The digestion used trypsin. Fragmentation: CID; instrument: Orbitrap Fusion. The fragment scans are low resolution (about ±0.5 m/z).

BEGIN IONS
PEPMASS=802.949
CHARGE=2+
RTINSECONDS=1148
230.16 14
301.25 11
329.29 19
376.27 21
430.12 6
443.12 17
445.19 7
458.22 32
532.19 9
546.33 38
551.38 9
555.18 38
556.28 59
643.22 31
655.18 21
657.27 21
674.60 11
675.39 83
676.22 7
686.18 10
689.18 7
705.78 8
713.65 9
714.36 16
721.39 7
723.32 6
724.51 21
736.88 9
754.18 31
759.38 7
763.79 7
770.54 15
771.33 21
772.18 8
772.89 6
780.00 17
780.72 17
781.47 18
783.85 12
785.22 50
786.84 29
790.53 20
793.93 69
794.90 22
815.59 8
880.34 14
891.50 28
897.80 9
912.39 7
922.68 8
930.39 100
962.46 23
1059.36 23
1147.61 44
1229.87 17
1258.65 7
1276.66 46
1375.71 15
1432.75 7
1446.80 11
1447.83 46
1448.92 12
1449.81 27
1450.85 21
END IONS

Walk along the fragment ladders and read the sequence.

The neutral mass calculated from the precursor m/z 802.949 and charge 2+ is 1603.883 Da.

y series, reading in from the C-terminus, initial value water plus a proton (19.018):
y1 376.27: +357.25 = K(+229.16)
y ion 546.33: +170.06 = a gap (could be A + V, or G + L/I, in either order)
y ion 675.39: +129.06 = E
y ion 790.53: +115.14 = D
y ion 891.50: +100.97 = T
y ion 962.46: +70.96 = A
y ion 1147.61: +185.15 = a gap (could be A + N, or G + Q, in either order)
y ion 1276.66: +129.05 = E
From the last y ion to the intact peptide (MH+): 328.23 = V with the terminal +229.16

With a proton (1.007) as the starting point, the b ladder from the N-terminus reads:
b1 329.29: +328.28 = V with the terminal +229.16
b2 458.22: +128.93 = E
b4 643.22: +185.00 = a gap (could be A + N, or G + Q, in either order)
b5 714.36: +71.14 = A
b7 930.39: +216.03 = a gap (could be D + T, or E + S, in either order)
b8 1059.36: +128.97 = E
End of the b ladder to MH+ - H2O: 527.52 = a stretch that the mass alone does not identify

From these steps alone: [TMT6plex]-VE{185.00}ATDE{170.06}K[TMT6plex].

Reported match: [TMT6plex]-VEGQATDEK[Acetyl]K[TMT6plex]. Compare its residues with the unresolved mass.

The gap of 185.00 is GQ, calculated 185.080.
The gap of 170.06 is K[Acetyl], calculated 170.106.
Peptide mass: 1603.882 Da (calculated).

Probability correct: 99%
Marked peaks: a1 301.25 | b1 329.29 | y1 376.27 | a2 430.12 | b2 458.22 | y2 546.33 | b4 643.22 | y3-H2O 657.27 | y3 675.39 | y3 iso1 676.22 | b5 714.36 | y4 790.53 | prec-H2O(2+) 793.93 | y5 891.50 | b7-H2O 912.39 | b7 930.39 | y6 962.46 | b8 1059.36 | y8 1147.61 | y9-H2O 1258.65 | y9 1276.66